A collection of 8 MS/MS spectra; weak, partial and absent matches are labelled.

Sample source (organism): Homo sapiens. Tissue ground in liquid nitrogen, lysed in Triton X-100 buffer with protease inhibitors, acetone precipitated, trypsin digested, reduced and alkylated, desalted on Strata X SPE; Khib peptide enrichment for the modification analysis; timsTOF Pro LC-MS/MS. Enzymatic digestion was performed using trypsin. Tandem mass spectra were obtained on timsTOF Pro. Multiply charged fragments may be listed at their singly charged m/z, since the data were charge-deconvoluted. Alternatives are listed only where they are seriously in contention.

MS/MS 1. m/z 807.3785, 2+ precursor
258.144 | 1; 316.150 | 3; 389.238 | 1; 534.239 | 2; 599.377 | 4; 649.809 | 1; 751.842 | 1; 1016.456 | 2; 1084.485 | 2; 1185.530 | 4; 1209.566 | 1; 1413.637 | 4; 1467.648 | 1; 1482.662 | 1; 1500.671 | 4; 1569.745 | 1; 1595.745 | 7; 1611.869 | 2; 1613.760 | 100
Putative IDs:
1) ISDLTTNLAEEEEK with a sodium ion in place of a proton (+21.982 Da); the site is not settled (confidence 90%)
Ions assigned: 534.239 -> y4, 1084.485 -> y9, 1185.530 -> y10, 649.809 -> y11(2+), 1413.637 -> y12, 1500.671 -> y13, 316.150 -> b3, 1209.566 -> b11, 1467.648 -> b13, 258.144 -> y2-18, 1482.662 -> y13-18, 1613.760 -> p

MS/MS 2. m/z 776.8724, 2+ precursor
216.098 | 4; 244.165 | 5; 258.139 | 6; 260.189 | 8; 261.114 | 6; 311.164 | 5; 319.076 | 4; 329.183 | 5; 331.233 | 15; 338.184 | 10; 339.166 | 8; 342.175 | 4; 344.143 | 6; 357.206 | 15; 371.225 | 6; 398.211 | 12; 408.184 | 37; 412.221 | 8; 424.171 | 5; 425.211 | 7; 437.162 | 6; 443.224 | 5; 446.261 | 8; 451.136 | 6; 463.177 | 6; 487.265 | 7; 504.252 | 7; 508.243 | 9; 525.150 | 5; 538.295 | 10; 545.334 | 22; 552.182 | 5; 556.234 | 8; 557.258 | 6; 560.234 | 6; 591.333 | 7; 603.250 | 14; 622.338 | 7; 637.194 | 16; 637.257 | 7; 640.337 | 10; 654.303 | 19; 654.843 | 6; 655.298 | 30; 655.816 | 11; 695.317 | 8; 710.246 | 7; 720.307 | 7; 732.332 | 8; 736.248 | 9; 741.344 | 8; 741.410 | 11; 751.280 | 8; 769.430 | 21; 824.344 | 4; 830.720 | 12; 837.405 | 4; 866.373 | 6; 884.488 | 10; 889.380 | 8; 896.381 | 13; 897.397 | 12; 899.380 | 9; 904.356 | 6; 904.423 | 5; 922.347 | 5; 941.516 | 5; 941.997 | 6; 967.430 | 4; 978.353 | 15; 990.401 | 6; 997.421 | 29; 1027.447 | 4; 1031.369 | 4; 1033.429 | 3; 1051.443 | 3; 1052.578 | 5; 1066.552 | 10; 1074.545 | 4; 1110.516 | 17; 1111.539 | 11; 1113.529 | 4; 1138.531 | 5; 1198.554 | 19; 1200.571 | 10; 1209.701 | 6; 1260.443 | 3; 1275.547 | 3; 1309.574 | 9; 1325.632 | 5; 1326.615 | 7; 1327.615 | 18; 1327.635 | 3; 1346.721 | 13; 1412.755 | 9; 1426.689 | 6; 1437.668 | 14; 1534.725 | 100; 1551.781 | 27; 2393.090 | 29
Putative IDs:
1) QVQSLTC(+119.00)EVDALK (confidence 90%)
Molecular formula: C63H109N17O24S2 | Monoisotopic mass: 1551.7273 Da | Bond coverage: 7 of 12 | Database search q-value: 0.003
Ions assigned: 331.233 -> y3, 446.261 -> y4, 545.334 -> y5, 896.381 -> y7, 997.421 -> y8, 1110.516 -> y9, 1325.632 -> y11, 443.224 -> b4, 654.303 -> y11-18(2+), 338.184 -> b3-18, 339.166 -> b3-17, 425.211 -> b4-18, 538.295 -> b5-18, 640.337 -> b6-17, 990.401 -> b8-18, 1275.547 -> b11-18

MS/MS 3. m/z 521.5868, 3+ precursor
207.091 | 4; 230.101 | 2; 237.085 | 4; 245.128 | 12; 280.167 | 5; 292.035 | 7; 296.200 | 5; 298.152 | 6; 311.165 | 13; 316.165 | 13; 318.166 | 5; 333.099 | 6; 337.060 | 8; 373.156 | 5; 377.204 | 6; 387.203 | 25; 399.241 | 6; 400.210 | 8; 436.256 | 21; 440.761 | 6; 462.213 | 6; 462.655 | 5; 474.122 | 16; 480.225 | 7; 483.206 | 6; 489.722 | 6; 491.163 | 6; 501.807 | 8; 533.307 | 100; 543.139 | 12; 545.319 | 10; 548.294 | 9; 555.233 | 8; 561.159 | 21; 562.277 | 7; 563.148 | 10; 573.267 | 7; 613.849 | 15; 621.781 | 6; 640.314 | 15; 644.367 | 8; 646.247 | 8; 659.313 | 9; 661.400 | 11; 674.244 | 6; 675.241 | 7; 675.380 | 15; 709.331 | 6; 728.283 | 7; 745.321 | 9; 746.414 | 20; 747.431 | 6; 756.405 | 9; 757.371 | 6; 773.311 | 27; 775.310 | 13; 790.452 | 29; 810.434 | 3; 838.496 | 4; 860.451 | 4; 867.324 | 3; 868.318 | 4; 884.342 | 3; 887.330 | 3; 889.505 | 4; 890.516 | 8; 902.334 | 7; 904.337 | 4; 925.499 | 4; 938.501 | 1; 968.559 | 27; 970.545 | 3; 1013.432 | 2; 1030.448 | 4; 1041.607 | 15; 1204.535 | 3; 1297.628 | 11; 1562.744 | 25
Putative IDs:
1) C(+119.00)NHSLVEKPFAAK (confidence 85%)
Molecular formula: C67H107N19O20S2 | Monoisotopic mass: 1561.7381 Da | Bond coverage: 8 of 12 | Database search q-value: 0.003
Ions assigned: 436.256 -> y4, 533.307 -> y5, 661.400 -> y6, 790.452 -> y7, 889.505 -> y8, 501.807 -> y9(2+), 545.319 -> y10(2+), 613.849 -> y11(2+), 337.060 -> b2, 474.122 -> b3, 561.159 -> b4, 674.244 -> b5, 773.311 -> b6, 902.334 -> b7, 1030.448 -> b8, 644.367 -> y6-17, 543.139 -> b4-18, 884.342 -> b7-18, 1013.432 -> b8-17, 646.247 -> a5, 1562.744 -> p, 316.165 -> int PFA, 387.203 -> int PFAA

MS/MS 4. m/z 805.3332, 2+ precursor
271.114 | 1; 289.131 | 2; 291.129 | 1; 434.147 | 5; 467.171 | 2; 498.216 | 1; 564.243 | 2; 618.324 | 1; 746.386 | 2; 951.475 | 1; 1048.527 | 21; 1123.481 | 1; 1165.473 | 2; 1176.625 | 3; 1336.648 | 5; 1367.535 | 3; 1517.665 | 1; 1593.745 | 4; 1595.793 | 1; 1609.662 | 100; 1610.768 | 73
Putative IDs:
1) LESDVSAQMEYC(+57.02)R plus a sodium ion in place of a proton (+21.982 Da), site not determined (confidence 40%)
Ions assigned: 498.216 -> y3, 1367.535 -> y11, 467.171 -> b4, 1609.662 -> p

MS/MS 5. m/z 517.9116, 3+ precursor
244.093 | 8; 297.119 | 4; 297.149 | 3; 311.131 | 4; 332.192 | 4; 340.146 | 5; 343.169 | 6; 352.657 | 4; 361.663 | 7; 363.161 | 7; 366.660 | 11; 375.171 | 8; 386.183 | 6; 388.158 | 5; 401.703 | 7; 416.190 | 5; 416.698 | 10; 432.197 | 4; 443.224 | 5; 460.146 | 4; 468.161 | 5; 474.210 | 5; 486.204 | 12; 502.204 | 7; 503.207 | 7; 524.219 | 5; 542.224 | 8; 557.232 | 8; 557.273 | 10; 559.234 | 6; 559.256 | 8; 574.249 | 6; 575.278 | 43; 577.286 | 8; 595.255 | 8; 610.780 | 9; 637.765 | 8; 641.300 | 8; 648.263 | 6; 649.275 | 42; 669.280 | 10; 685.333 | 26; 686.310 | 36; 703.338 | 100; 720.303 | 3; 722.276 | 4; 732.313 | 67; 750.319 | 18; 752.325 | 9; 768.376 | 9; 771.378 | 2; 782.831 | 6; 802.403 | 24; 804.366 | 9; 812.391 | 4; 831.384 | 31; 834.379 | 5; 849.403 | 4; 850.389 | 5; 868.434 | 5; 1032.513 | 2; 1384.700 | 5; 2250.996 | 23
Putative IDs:
1) AH(+15.99)YGGFTVQNEANK (confidence 70%)
Ions assigned: 332.192 -> y3, 575.278 -> y5, 703.338 -> y6, 802.403 -> y7, 401.703 -> y7(2+), 388.158 -> b3, 502.204 -> b5, 649.275 -> b6, 750.319 -> b7, 610.780 -> b11(2+), 443.224 -> y4-18, 557.273 -> y5-18, 685.333 -> y6-18, 686.310 -> y6-17, 343.169 -> y6-18(2+), 1032.513 -> y9-18, 732.313 -> b7-18, 366.660 -> b7-18(2+), 831.384 -> b8-18, 416.190 -> b8-18(2+), 637.765 -> b12-17(2+), 474.210 -> a5, 244.093 -> int NE

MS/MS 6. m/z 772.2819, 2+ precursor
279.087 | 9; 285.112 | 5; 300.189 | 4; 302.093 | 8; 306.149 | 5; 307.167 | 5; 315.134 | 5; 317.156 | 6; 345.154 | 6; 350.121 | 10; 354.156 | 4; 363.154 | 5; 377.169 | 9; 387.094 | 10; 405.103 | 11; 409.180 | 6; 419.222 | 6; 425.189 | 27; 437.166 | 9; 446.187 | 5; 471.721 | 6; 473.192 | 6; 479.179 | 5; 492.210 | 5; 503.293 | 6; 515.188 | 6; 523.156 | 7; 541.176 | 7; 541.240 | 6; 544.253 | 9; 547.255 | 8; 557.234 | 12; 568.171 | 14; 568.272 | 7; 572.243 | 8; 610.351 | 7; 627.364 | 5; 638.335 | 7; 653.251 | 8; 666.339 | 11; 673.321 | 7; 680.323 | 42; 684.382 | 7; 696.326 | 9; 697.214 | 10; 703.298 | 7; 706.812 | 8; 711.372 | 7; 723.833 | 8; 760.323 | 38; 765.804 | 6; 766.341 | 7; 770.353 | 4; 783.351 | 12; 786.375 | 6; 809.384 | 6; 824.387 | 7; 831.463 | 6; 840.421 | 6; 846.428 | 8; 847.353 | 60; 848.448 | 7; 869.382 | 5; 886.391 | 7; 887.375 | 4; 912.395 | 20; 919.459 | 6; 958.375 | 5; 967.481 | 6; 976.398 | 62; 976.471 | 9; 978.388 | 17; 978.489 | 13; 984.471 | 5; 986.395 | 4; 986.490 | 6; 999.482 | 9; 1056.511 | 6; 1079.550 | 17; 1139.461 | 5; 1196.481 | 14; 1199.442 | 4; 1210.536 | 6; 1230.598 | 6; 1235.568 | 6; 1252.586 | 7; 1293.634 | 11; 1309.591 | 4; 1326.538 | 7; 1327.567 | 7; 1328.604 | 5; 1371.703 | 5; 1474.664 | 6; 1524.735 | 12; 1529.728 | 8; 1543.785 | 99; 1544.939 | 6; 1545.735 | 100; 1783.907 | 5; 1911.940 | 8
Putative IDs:
1) CDEGYESGFMMM(+15.99)K (confidence 50%)
2) CDEGYESGFMM(+15.99)MK (confidence 45%)
Ions assigned (first sequence): 425.189 -> y3, 703.298 -> y5, 760.323 -> y6, 847.353 -> y7, 976.398 -> y8, 1139.461 -> y9, 1196.481 -> y10, 568.171 -> b5, 697.214 -> b6, 696.326 -> y6-64, 783.351 -> y7-64, 912.395 -> y8-64, 387.094 -> b4-18, 437.166 -> int GYES, 479.179 -> int EGYE

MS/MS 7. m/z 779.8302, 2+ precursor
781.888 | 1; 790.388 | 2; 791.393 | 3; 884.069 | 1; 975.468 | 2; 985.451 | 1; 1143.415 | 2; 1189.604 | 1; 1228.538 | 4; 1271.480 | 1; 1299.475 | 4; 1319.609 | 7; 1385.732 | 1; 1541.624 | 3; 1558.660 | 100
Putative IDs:
1) SNEDQSMGNWQIK plus a sodium ion in place of a proton (+21.982 Da), site not determined (confidence 40%)
Ions assigned: 1228.538 -> y10, 1299.475 -> b11, 1271.480 -> a11, 1558.660 -> p

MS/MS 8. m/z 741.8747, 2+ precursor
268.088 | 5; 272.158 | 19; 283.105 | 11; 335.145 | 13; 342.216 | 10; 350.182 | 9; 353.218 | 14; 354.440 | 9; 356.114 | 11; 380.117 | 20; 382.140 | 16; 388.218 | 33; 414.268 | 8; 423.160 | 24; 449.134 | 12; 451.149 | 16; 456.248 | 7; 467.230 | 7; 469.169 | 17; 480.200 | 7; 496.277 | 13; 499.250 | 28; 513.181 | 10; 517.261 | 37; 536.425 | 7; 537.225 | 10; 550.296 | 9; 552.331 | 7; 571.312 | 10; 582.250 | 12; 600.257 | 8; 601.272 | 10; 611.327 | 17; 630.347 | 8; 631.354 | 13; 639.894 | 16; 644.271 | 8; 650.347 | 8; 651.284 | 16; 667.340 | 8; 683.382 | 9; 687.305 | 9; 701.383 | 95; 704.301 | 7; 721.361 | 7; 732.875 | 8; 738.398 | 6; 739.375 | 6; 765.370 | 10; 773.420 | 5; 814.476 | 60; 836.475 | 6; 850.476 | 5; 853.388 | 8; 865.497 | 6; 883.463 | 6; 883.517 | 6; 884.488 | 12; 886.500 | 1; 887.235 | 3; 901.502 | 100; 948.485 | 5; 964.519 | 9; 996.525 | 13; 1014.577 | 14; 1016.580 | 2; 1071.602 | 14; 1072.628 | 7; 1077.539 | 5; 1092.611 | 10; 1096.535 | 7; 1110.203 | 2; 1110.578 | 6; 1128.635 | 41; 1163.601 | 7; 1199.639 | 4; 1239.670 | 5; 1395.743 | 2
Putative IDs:
1) DAGE(-18.01)GGLSLAIEGPSK (confidence 45%)
2) D(-18.01)AGEGGLSLAIEGPSK (confidence 45%)
Ions assigned (first sequence): 388.218 -> y4, 517.261 -> y5, 630.347 -> y6, 701.383 -> y7, 814.476 -> y8, 901.502 -> y9, 1014.577 -> y10, 1071.602 -> y11, 1128.635 -> y12, 1239.670 -> y13, 469.169 -> b6, 582.250 -> b7, 499.250 -> y5-18, 683.382 -> y7-18, 884.488 -> y9-17, 611.327 -> y13-18(2+), 451.149 -> b6-18, 651.284 -> b8-18, 948.485 -> b11-18, 1077.539 -> b12-18, 732.875 -> p-18(2+), 283.105 -> int GE(-18.01)GG